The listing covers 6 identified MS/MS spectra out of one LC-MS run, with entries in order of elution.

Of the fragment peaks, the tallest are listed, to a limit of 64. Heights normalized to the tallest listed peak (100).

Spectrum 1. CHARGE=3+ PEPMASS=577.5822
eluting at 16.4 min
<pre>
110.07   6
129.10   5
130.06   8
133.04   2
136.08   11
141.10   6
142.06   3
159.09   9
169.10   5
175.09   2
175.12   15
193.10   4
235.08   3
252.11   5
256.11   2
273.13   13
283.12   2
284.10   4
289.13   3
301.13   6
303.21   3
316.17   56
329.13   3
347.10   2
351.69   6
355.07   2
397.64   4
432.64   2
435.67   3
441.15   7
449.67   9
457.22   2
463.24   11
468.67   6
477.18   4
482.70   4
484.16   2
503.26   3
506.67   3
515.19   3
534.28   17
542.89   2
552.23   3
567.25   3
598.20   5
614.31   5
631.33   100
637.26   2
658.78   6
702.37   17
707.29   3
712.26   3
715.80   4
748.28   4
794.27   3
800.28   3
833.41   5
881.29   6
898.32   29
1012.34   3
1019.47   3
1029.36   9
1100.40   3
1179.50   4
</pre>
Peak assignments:
- 175.12: y_1
- 303.21: y_2
- 463.24: y_3
- 534.28: y_4
- 631.33: y_5
- 316.17: y_5++
- 702.37: y_6
- 351.69: y_6++
- 833.41: y_7
- 1019.47: y_9
- 1179.50: y_10
- 658.78: y_11++
- 715.80: y_12++
- 301.13: b_2
- 552.23: b_4
- 712.26: b_5
- 898.32: b_7
- 449.67: b_7++
- 1029.36: b_8
- 515.19: b_8++
- 1100.40: b_9
- 614.31: y_5-NH3
- 707.29: y_12-NH3++
- 283.12: b_2-H2O
- 284.10: b_2-NH3
- 881.29: b_7-NH3
- 441.15: b_7-NH3++
- 1012.34: b_8-NH3
- 506.67: b_8-NH3++
- 273.13: a_2
- 141.10: internal-AP-CO
- 169.10: internal-AP
- 252.11: internal-NH
- 289.13: internal-C[+57.0215]K
- 329.13: internal-PAC[+57.0215]
- 347.10: internal-C[+57.0215]GE
- 457.22: internal-PAC[+57.0215]K
- 484.16: internal-HC[+57.0215]GE
- 110.07: imm H
- 133.04: imm C(cam)
- 159.09: imm W
Peptide matches:
  NWNHC[+57.0215]GEMAPAC[+57.0215]KR: firm
Protein: Folate receptor alpha (FOLR1, P15328)

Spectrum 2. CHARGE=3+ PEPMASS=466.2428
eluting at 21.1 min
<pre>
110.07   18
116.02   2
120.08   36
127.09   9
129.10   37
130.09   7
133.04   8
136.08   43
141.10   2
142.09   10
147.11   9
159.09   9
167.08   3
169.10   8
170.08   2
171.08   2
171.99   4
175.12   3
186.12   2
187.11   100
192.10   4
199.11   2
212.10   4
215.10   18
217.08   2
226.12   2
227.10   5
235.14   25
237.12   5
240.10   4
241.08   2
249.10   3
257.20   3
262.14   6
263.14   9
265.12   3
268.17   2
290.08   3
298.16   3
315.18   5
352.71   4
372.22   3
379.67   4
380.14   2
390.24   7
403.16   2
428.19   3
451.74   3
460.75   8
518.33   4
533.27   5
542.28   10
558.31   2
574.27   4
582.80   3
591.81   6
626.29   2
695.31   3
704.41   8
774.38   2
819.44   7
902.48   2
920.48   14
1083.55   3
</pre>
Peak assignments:
- 147.11: y_1
- 262.14: y_2
- 390.24: y_3
- 518.33: y_4
- 704.41: y_5
- 352.71: y_5++
- 819.44: y_6
- 920.48: y_7
- 460.75: y_7++
- 1083.55: y_8
- 542.28: y_8++
- 591.81: y_9++
- 215.10: b_2
- 129.10: y_1-H2O
- 130.09: y_1-NH3
- 372.22: y_3-H2O
- 902.48: y_7-H2O
- 451.74: y_7-H2O++
- 533.27: y_8-H2O++
- 582.80: y_9-H2O++
- 187.11: a_2
- 217.08: internal-TD
- 235.14: internal-VY-CO
- 237.12: internal-YT-CO
- 257.20: internal-KK
- 263.14: internal-VY
- 265.12: internal-YT
- 315.18: internal-WK
- 380.14: internal-YTD
- 403.16: internal-TDW
- 558.31: internal-DWKK
- 136.08: imm Y
- 159.09: imm W
Peptide matches:
  DVVYTDWKKDK: firm
Protein: Alpha-1-acid glycoprotein 1 (ORM1, P02763)

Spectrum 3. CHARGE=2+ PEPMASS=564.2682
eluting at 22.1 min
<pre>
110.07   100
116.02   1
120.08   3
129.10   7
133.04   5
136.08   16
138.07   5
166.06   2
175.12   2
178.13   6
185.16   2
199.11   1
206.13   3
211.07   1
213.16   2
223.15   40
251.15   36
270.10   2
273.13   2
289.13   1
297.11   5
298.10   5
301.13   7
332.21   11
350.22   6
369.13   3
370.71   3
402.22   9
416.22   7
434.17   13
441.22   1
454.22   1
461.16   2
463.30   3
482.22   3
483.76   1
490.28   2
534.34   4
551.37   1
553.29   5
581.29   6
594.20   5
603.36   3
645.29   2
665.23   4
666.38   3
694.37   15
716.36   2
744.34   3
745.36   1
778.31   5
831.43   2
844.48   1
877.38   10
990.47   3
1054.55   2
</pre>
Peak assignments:
- 297.11: y_2
- 434.17: y_3
- 594.20: y_4
- 665.23: y_5
- 778.31: y_6
- 877.38: y_7
- 990.47: y_8
- 251.15: b_2
- 350.22: b_3
- 463.30: b_4
- 534.34: b_5
- 694.37: b_6
- 831.43: b_7
- 416.22: b_7++
- 332.21: b_3-H2O
- 223.15: a_2
- 185.16: internal-LV-CO
- 213.16: internal-LV
- 270.10: internal-C[+57.0215]H-CO
- 273.13: internal-HY-CO
- 298.10: internal-C[+57.0215]H
- 301.13: internal-HY
- 369.13: internal-AC[+57.0215]H
- 461.16: internal-C[+57.0215]HY
- 482.22: internal-LAC[+57.0215]H
- 110.07: imm H
- 133.04: imm C(cam)
- 136.08: imm Y
Peptide matches:
  HLVLAC[+57.0215]HYD: firm
Protein: Glutaminyl-peptide cyclotransferase (QPCT, Q16769)

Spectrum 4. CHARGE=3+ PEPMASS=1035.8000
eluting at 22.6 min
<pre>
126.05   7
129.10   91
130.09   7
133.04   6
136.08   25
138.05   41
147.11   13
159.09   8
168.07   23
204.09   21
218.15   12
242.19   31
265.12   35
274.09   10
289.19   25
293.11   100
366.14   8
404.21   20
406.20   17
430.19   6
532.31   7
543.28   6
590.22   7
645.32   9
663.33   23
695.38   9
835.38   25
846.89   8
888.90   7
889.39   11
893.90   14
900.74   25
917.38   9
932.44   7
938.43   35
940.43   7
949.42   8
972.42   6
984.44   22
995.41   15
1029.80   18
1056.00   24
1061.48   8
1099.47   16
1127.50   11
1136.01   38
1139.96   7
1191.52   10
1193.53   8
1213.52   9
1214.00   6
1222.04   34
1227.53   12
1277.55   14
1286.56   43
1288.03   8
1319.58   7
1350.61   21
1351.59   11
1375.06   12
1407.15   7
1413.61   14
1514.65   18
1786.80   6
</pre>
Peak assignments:
- 147.11: y_1
- 218.15: y_2
- 289.19: y_3
- 404.21: y_4
- 532.31: y_5
- 695.38: y_6
- 984.44: y_8
- 1099.47: y_9
- 1227.53: y_10
- 1413.61: y_11
- 1514.65: y_12
- 1786.80: y_15
- 893.90: y_15++
- 1056.00: y_18++
- 1136.01: y_19++
- 1193.53: y_20++
- 1222.04: y_21++
- 1286.56: y_22++
- 1350.61: y_23++
- 900.74: y_23+++
- 1407.15: y_24++
- 938.43: y_24+++
- 293.11: b_2
- 406.20: b_3
- 663.33: b_5
- 835.38: b_7
- 995.41: b_8
- 1191.52: b_10
- 1319.58: b_11
- 846.89: b_15++
- 1061.48: b_18++
- 1351.59: b_22++
- 129.10: y_1-H2O
- 130.09: y_1-NH3
- 949.42: y_16-NH3++
- 1127.50: y_19-NH3++
- 1213.52: y_21-NH3++
- 1277.55: y_22-H2O++
- 645.32: b_5-H2O
- 265.12: a_2
- 1029.80: precursor-H2O+++
- 242.19: internal-IK
- 430.19: internal-KEGD
- 133.04: imm C(cam)
- 136.08: imm Y
- 159.09: imm W
Peptide matches:
  YEIKEGDC[+57.0215]PVQSGKTWQDC[+57.0215]EYKDAAK: firm
Protein: Kininogen-1 (KNG1, P01042)

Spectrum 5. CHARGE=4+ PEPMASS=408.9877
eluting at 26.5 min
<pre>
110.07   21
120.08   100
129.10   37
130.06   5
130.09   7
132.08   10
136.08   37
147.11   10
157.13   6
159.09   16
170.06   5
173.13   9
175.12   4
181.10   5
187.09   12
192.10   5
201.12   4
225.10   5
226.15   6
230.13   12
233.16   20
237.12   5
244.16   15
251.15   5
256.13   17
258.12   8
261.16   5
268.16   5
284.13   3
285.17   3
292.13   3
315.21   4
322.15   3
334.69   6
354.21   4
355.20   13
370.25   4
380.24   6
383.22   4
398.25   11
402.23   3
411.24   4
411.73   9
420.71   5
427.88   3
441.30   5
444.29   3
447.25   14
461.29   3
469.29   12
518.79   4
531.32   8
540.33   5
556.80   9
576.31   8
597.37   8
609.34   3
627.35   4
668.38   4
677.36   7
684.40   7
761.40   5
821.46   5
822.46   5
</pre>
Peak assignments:
- 175.12: y_1
- 444.29: y_4
- 531.32: y_5
- 668.38: y_6
- 334.69: y_6++
- 383.22: y_7++
- 822.46: y_8
- 411.73: y_8++
- 447.25: y_9++
- 285.17: b_3
- 398.25: b_4
- 469.29: b_5
- 540.33: b_6
- 627.35: b_7
- 380.24: b_4-H2O
- 609.34: b_7-H2O
- 441.30: a_5
- 110.07: imm H
Peptide matches:
  RAGLAASLAGPHSIVGR: firm
Protein: Extracellular superoxide dismutase [Cu-Zn] (SOD3, P08294)

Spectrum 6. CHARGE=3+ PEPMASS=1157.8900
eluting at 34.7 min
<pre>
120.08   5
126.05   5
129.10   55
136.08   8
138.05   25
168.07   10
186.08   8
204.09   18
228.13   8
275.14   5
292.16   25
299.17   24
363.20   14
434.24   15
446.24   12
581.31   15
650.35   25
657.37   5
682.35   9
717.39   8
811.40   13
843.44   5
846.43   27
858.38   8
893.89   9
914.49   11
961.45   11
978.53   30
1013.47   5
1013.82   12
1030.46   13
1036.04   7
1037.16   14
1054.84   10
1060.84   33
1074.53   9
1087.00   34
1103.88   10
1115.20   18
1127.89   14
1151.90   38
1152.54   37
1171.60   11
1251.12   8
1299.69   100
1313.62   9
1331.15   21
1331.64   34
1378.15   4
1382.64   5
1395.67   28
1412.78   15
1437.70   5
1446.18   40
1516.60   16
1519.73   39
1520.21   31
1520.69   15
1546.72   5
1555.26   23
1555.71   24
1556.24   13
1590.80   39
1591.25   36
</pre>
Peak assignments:
- 717.39: y_6
- 846.43: y_7
- 961.45: y_8
- 1074.53: y_9
- 1299.69: y_11
- 650.35: y_11++
- 1412.78: y_12
- 843.44: y_14++
- 914.49: y_16++
- 978.53: y_17++
- 1036.04: y_18++
- 1251.12: y_22++
- 1331.15: y_23++
- 1395.67: y_24++
- 1446.18: y_25++
- 1519.73: y_26++
- 1555.26: y_27++
- 1037.16: y_27+++
- 1060.84: y_28+++
- 292.16: b_2
- 363.20: b_3
- 434.24: b_4
- 581.31: b_5
- 682.35: b_6
- 811.40: b_7
- 1516.60: b_13
- 858.38: b_15++
- 893.89: b_16++
- 1030.46: b_18++
- 1087.00: b_19++
- 1313.62: b_23++
- 1378.15: b_24++
- 129.10: y_1-H2O
- 1546.72: y_27-NH3++
- 275.14: b_2-NH3
- 1151.90: precursor-H2O+++
- 120.08: imm F
- 136.08: imm Y
Peptide matches:
  YKAAFTEC[+57.0215]C[+57.0215]QAADKAAC[+57.0215]LLPKLDELRDEGK: firm
Protein: Albumin (ALB, P02768)

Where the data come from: The sample comes from Homo sapiens. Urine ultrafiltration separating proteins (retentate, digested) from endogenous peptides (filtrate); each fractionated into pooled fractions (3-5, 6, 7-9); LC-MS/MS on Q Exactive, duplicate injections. Sample conditions: material: urine; clinical group: healthy; extract: protein fraction (ultrafiltration retentate, digested); fraction: fraction 7-9; method: LC-MS/MS, Q Exactive. Fragmentation method: HCD.